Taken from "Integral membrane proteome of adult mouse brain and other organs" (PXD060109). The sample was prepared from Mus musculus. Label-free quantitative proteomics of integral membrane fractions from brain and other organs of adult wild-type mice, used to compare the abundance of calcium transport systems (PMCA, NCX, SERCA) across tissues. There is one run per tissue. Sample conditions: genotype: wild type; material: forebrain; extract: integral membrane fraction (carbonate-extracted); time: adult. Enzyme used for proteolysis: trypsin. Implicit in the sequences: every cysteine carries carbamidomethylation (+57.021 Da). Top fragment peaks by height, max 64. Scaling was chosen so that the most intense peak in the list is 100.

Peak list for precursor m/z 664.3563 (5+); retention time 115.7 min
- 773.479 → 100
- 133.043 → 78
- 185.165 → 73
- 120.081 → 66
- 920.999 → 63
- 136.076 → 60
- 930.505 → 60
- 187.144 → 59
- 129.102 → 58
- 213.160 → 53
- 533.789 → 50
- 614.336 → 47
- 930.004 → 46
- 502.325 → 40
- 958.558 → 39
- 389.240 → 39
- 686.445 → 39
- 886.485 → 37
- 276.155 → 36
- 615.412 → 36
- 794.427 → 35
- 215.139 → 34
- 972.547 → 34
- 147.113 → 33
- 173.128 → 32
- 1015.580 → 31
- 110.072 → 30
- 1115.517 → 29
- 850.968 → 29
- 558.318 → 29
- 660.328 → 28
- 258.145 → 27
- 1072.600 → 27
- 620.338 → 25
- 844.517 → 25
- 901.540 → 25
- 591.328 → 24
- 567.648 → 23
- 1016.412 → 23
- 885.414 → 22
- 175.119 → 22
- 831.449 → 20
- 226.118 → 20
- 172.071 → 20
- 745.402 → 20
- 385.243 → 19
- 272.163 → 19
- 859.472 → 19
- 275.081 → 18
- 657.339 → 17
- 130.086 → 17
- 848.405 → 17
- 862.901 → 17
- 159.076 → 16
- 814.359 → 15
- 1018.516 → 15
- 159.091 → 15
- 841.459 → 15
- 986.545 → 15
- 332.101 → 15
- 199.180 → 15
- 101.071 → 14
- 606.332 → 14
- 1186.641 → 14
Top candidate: IVVHMAHALKPGEFGLASICNGGGGASALLIEK, probability 99%
Mods: only the fixed ones; Chemical formula: C147H241N41O42S2; Monoisotopic mass: 3316.7424 Da; Matched intensity: 67%; Backbone bonds with an ion: 20 of 32; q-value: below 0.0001; Protein: Acetyl-CoA acetyltransferase, mitochondrial (Acat1, Q8QZT1); Organism: Mus musculus; Residues whose order the peaks leave open: I1-V2, V3-L9, K10-G15
Peaks accounted for: 110.072 imm. H, 120.081 imm. F, 129.102 y1-18, 130.086 y1-17, 133.043 imm. C(cam), 147.113 y1, 159.076 internal-AS, 172.071 internal-NG, 185.165 a2, 213.160 b2, 258.145 y2-18, 272.163 internal-LAS, 275.081 internal-CN, 276.155 y2, 332.101 internal-CNG, 385.243 internal-LASI, 389.240 y3, 502.325 y4, 567.648 b16(3+), 591.328 b17(3+), 615.412 y5, 620.338 b18(3+), 686.445 y6, 773.479 y7, 794.427 b15(2+), 844.517 y8, 850.968 b16(2+), 886.485 b17(2+), 901.540 y9, 920.999 b18-18(2+), 930.004 b18(2+), 930.505 b18(2+) isotope, 958.558 y10, 972.547 b9, 986.545 b19(2+), 1015.580 y11, 1072.600 y12, 1186.641 y13